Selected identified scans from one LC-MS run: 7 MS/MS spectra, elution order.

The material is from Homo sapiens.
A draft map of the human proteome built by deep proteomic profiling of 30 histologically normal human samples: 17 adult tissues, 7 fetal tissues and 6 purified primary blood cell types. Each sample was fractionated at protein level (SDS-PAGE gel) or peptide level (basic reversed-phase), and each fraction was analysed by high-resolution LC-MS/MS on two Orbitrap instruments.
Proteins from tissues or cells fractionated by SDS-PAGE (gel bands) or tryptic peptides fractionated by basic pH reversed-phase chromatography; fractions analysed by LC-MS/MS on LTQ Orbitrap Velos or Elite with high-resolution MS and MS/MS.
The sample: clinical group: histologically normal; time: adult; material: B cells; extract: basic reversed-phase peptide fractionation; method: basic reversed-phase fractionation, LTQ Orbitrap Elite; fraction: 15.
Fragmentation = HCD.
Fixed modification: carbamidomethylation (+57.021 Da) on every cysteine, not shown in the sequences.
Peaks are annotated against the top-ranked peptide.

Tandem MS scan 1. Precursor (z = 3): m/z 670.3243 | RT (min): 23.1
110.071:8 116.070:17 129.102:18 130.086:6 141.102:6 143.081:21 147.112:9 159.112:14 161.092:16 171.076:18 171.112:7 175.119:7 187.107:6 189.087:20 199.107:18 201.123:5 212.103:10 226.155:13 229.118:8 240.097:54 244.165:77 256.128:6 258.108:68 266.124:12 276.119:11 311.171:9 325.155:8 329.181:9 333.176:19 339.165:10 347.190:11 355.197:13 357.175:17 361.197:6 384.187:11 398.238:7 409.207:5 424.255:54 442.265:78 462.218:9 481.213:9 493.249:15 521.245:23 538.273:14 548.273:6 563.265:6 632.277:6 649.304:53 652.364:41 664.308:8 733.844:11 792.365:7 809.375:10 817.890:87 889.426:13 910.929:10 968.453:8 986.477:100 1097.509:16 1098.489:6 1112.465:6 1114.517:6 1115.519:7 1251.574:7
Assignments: 147.112 -> y1 +K | 333.176 -> y3 +GE | 462.218 -> y4 +E | 563.265 -> y5 +T | 664.308 -> y6 +T | 792.365 -> y7 +Q | 889.426 -> y8 +P | 986.477 -> y9 +P | 733.844 -> y14++ | 817.890 -> y16++ +PA | 910.929 -> y18++ +SV | 189.087 -> b2 +ST | 276.119 -> b3 +S | 129.102 -> y1-H2O | 130.086 -> y1-NH3 | 968.453 -> y9-H2O | 1097.509 -> y10-NH3 | 809.375 -> y16-NH3++ | 171.076 -> b2-H2O | 258.108 -> b3-H2O | 357.175 -> b4-H2O | 161.092 -> a2 | 159.112 -> internal SV-CO | 187.107 -> internal SV | 256.128 -> internal PAS | 266.124 -> internal HQ | 355.197 -> internal SVPA | 384.187 -> internal PASGA | 521.245 -> internal PASGAH | 110.071 -> immonium H
Sequence: STSVPASGAHQPPQTTEGEK (prob. 99%)
Mods: none | Calculated monoisotopic mass: 2007.9498 Da | Precursor mass error: +0.7 ppm | Explained intensity: 49% | Order not fixed by the main ion series: S1-T2, P5-A6, S7-Q11, G18-E19

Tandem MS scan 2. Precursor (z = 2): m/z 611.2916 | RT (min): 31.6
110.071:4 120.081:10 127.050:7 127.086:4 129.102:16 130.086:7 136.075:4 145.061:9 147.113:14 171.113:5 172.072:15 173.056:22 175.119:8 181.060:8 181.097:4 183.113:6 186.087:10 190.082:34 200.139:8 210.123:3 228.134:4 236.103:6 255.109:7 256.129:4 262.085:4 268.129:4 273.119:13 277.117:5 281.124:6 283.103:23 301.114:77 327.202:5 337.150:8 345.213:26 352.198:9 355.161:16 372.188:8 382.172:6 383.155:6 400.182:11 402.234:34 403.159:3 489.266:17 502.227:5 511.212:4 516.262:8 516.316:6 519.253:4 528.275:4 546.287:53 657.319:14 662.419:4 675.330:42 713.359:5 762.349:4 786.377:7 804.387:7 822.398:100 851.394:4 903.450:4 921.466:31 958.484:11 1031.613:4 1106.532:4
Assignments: 147.113 -> y1 +K | 345.213 -> y3 +PT | 402.234 -> y4 +G | 489.266 -> y5 +S | 546.287 -> y6 +G | 675.330 -> y7 +E | 822.398 -> y8 +F | 921.466 -> y9 +V | 173.056 -> b2 +N[Deamidated]G | 301.114 -> b3 +Q | 400.182 -> b4 +V | 129.102 -> y1-H2O | 130.086 -> y1-NH3 | 327.202 -> y3-H2O | 528.275 -> y6-H2O | 657.319 -> y7-H2O | 804.387 -> y8-H2O | 903.450 -> y9-H2O | 516.262 -> y10-H2O++ | 283.103 -> b3-H2O | 382.172 -> b4-H2O | 383.155 -> b4-NH3 | 145.061 -> a2 | 273.119 -> a3 | 372.188 -> a4 | 186.087 -> internal GQ | 200.139 -> internal QV-CO | 228.134 -> internal QV | 256.129 -> internal GPT | 277.117 -> internal FE | 120.081 -> immonium F
Sequence: N[Deamidated]GQVFEGSGPTK (prob. 98%)
Mods: deamidation on N1 | Calculated monoisotopic mass: 1220.5673 Da | Precursor mass error: +1.1 ppm | Explained intensity: 72% | Order not fixed by the main ion series: N1-G2, P10-T11

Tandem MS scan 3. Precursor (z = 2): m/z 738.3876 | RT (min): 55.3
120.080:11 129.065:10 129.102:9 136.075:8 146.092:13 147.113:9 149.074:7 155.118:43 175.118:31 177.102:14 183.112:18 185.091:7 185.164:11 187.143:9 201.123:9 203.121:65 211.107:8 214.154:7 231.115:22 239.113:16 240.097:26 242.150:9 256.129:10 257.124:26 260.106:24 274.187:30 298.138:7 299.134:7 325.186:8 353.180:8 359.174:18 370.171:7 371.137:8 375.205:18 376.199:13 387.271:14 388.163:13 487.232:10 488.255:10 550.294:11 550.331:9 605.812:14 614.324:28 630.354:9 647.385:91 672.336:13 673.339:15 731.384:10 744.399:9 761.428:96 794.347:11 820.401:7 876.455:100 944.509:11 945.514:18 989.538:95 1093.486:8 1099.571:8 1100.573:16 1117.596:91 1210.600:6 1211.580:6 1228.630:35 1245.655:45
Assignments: 175.118 -> y1 +R | 274.187 -> y2 +V | 387.271 -> y3 +I | 550.331 -> y4 +Y | 647.385 -> y5 +P | 761.428 -> y6 +N | 876.455 -> y7 +D | 989.538 -> y8 +L | 1117.596 -> y9 +Q | 1245.655 -> y10 +Q | 231.115 -> b2 +VM | 359.174 -> b3 +Q | 487.232 -> b4 +Q | 630.354 -> y5-NH3 | 744.399 -> y6-NH3 | 1100.573 -> y9-NH3 | 550.294 -> y9-H2O++ | 1228.630 -> y10-NH3 | 614.324 -> y10-H2O++ | 203.121 -> a2 | 214.154 -> internal QL-CO | 242.150 -> internal QL | 257.124 -> internal QQ | 260.106 -> internal MQ | 388.163 -> internal MQQ | 136.075 -> immonium Y
Sequence: VMQQLDNPYIVR (prob. 99%)
Mods: none | Calculated monoisotopic mass: 1474.7602 Da | Precursor mass error: +0.3 ppm | Explained intensity: 67% | Order not fixed by the main ion series: V1-M2

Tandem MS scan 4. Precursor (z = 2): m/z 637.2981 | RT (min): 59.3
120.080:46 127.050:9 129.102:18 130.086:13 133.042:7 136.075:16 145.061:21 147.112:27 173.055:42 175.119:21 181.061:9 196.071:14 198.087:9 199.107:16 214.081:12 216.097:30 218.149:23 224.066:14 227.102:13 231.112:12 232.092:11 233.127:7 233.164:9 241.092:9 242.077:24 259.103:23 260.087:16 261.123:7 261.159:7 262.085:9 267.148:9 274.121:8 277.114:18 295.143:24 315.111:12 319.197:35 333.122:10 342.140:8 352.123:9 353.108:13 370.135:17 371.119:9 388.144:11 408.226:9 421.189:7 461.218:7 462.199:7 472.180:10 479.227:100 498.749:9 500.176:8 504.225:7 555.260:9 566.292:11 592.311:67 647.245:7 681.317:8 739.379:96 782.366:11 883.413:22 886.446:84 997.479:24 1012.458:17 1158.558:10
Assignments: 147.112 -> y1 +K | 218.149 -> y2 +A | 319.197 -> y3 +T | 479.227 -> y4 +C | 592.311 -> y5 +I | 739.379 -> y6 +F | 886.446 -> y7 +F | 1158.558 -> y10 +GSQ | 173.055 -> b2 +N[Deamidated]G | 260.087 -> b3 +S | 388.144 -> b4 +Q | 129.102 -> y1-H2O | 130.086 -> y1-NH3 | 461.218 -> y4-H2O | 462.199 -> y4-NH3 | 997.479 -> y8-NH3 | 498.749 -> y8-H2O++ | 242.077 -> b3-H2O | 370.135 -> b4-H2O | 371.119 -> b4-NH3 | 145.061 -> a2 | 232.092 -> a3 | 198.087 -> internal SQ-H2O | 216.097 -> internal SQ | 233.164 -> internal FI-CO | 261.159 -> internal FI | 262.085 -> internal CT | 267.148 -> internal FF-CO | 274.121 -> internal IC | 295.143 -> internal FF | 315.111 -> internal CTA-H2O | 333.122 -> internal CTA | 408.226 -> internal FFI | 421.189 -> internal FIC | 120.080 -> immonium F | 133.042 -> immonium C(cam)
Sequence: N[Deamidated]GSQFFICTAK (prob. 99%)
Mods: deamidation on N1 | Calculated monoisotopic mass: 1272.5809 Da | Precursor mass error: +0.6 ppm | Explained intensity: 72% | Order not fixed by the main ion series: none

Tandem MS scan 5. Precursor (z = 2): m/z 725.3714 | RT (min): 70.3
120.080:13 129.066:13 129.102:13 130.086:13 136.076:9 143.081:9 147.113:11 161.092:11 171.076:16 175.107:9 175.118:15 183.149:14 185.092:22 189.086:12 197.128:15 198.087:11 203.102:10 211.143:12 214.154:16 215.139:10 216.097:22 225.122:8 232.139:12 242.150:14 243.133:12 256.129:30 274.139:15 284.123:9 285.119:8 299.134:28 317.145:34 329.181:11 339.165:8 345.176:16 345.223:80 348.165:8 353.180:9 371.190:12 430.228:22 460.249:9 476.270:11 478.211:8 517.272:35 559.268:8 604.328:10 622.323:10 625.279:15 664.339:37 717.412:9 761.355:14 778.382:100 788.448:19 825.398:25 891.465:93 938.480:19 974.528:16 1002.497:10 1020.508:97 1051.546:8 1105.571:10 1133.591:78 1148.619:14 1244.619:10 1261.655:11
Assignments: 175.118 -> y1 +R | 232.139 -> y2 +G | 345.223 -> y3 +L | 460.249 -> y4 +D | 517.272 -> y5 +G | 664.339 -> y6 +F | 778.382 -> y7 +N | 891.465 -> y8 +I | 1020.508 -> y9 +E | 1133.591 -> y10 +L | 1261.655 -> y11 +Q | 189.086 -> b2 +TS | 317.145 -> b3 +Q | 430.228 -> b4 +L | 559.268 -> b5 +E | 761.355 -> y7-NH3 | 1002.497 -> y9-H2O | 1244.619 -> y11-NH3 | 622.323 -> y11-H2O++ | 171.076 -> b2-H2O | 299.134 -> b3-H2O | 161.092 -> a2 | 198.087 -> internal SQ-H2O | 214.154 -> internal QL-CO | 215.139 -> internal LE-CO | 216.097 -> internal SQ | 225.122 -> internal LE-H2O | 242.150 -> internal QL | 243.133 -> internal LE | 329.181 -> internal SQL | 353.180 -> internal QLE-H2O | 371.190 -> internal QLE | 120.080 -> immonium F
Sequence: TSQLEINFGDLGR (prob. 99%)
Mods: none | Calculated monoisotopic mass: 1448.7260 Da | Precursor mass error: +1.6 ppm | Explained intensity: 68% | Order not fixed by the main ion series: T1-S2

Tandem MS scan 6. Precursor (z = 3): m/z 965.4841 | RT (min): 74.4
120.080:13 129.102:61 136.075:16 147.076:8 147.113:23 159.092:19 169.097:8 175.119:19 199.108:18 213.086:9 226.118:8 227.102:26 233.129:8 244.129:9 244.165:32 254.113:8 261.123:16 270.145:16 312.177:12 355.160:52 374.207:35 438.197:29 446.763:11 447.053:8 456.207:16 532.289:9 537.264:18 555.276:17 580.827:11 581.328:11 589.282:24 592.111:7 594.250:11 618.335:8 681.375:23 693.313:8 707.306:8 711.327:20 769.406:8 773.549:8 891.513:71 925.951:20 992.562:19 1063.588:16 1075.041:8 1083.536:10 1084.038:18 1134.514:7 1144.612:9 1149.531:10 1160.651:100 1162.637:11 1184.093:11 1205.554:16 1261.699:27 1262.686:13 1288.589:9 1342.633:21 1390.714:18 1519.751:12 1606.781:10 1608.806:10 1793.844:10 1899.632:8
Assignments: 175.119 -> y1 +R | 312.177 -> y2 +H | 681.375 -> y6 | 891.513 -> y8 +PI | 992.562 -> y9 +T | 1063.588 -> y10 +A | 1160.651 -> y11 +P | 580.827 -> y11++ | 1261.699 -> y12 +T | 1075.041 -> y19-NH3++ | 254.113 -> b3-H2O | 711.327 -> b7-H2O | 147.076 -> a2 | 244.129 -> a3 | 270.145 -> internal TPA | 355.160 -> internal PEQ | 374.207 -> internal PYL | 456.207 -> internal PEQT | 555.276 -> internal PEQTV | 136.075 -> immonium Y | 159.092 -> immonium W | 581.328 -> y11++ iso1
Sequence: SSPEQTVPYLWSEETPATPIGQAIHR (prob. 90%)
Mods: none | Calculated monoisotopic mass: 2893.4246 Da | Precursor mass error: +2.0 ppm | Explained intensity: 47% | Order not fixed by the main ion series: S1-E14, P19-I20, G21-I24

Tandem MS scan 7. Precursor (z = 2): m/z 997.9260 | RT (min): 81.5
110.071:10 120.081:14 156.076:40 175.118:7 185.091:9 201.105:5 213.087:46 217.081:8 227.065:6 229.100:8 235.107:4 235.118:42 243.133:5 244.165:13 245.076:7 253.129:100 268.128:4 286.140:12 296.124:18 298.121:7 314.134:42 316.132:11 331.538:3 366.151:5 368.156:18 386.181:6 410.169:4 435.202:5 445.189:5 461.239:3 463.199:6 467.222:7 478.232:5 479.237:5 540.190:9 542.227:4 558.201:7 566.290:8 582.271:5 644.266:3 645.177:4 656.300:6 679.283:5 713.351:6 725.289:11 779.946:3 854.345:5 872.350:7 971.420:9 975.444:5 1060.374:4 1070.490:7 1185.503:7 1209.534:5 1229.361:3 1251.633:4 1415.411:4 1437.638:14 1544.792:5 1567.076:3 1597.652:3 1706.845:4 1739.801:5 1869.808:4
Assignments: 156.076 -> y1 +H | 253.129 -> y2 +P | 368.156 -> y3 +D | 467.222 -> y4 +V | 566.290 -> y5 +V | 713.351 -> y6 +F | 975.444 -> y8 +FD | 1209.534 -> y10 +SF | 1437.638 -> y12 +PM | 245.076 -> b2 +ED | 558.201 -> b5 +PDT | 235.118 -> y2-H2O | 227.065 -> b2-H2O | 540.190 -> b5-H2O | 217.081 -> a2 | 314.134 -> a3 | 185.091 -> internal DP-CO | 201.105 -> internal PM-CO | 213.087 -> internal DP | 229.100 -> internal PM | 235.107 -> internal SF | 298.121 -> internal PMS-H2O | 316.132 -> internal PMS | 410.169 -> internal FFD | 461.239 -> internal DFVV | 463.199 -> internal PMSF | 542.227 -> internal PDTPM | 725.289 -> internal PMSFFD | 110.071 -> immonium H | 120.081 -> immonium F
Sequence: EDPDTPMSFFDFVVDPH (prob. 99%)
Mods: none | Calculated monoisotopic mass: 1993.8404 Da | Precursor mass error: -1.5 ppm | Explained intensity: 71% | Order not fixed by the main ion series: E1-D2, P3-T5, P6-M7, S8-F9, F10-D11